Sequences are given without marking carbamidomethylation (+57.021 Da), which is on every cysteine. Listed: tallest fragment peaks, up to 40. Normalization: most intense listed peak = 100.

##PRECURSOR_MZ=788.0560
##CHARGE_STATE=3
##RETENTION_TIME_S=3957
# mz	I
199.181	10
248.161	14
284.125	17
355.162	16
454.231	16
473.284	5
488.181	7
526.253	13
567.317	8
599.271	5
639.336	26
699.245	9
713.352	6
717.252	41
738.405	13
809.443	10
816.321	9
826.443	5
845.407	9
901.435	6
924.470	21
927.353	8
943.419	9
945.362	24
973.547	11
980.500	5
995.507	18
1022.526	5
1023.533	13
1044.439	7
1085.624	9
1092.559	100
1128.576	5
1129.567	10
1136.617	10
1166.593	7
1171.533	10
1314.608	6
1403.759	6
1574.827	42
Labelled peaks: 248.16 y2, 526.25 y4, 639.34 y5, 738.41 y6, 809.44 y7, 924.47 y8, 995.51 y9, 1092.56 y10, 943.42 b10, 1171.53 b12, 199.18 a2, 284.13 int PAD, 355.16 int PADA, 454.23 int PADAV, 488.18 int PDGSM, 567.32 int PADAVL
Possible sequences:
1. LLPDGSMGGDVEVPADAVLYDTK - 90%
Mods: none | Formula: C103H164N24O37S | Calculated mass: 2361.1410 Da | Bonds covered: 10 of 22 | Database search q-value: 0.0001 | Observed mass: 2361.146 Da | Residues whose order the peaks leave open: L1-D10, V11-E12, Y20-D21, T22-K23

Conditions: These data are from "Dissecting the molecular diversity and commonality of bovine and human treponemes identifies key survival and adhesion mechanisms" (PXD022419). Recorded for this sample: organism: Treponema phagedenis; material: cell pellet. Proteolytic enzyme: trypsin. Source instrument: Q Exactive.